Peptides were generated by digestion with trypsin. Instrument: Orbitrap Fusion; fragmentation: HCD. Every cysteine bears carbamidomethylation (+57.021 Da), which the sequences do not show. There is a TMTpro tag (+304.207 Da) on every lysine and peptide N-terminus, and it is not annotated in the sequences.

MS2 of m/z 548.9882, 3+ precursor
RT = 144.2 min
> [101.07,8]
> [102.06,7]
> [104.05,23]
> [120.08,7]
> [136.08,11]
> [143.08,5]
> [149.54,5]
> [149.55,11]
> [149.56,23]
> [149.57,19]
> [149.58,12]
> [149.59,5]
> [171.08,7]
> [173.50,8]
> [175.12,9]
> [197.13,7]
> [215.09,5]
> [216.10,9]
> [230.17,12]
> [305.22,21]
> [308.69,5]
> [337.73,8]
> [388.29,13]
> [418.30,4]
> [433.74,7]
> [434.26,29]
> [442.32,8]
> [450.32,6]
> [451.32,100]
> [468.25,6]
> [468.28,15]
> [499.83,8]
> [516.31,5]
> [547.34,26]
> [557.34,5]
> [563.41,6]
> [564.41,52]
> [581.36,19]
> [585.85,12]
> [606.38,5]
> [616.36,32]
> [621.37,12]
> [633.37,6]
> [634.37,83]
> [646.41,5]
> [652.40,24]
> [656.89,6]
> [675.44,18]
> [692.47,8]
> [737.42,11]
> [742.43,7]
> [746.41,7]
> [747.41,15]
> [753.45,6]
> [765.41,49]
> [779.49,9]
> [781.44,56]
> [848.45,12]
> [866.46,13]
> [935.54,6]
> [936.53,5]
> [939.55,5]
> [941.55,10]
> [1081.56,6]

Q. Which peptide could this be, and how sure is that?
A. ELSMTSQLK
Chance of being right: 99%

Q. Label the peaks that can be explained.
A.
Q immonium	101.07
E immonium	102.06
M immonium	104.05
int SQ	216.10
intact tag	305.22
b1	434.26
y1	451.32
b2	547.34
y2	564.41
a3	606.38
b3-H2O	616.36
b3	634.37
y3-NH3	675.44
y3	692.47
a4	737.42
b4-H2O	747.41
b4	765.41
y4	779.49
b5-H2O	848.45
b5	866.46
b7	1081.56

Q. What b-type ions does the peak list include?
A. b1, b2, b3, b4, b5 and b7.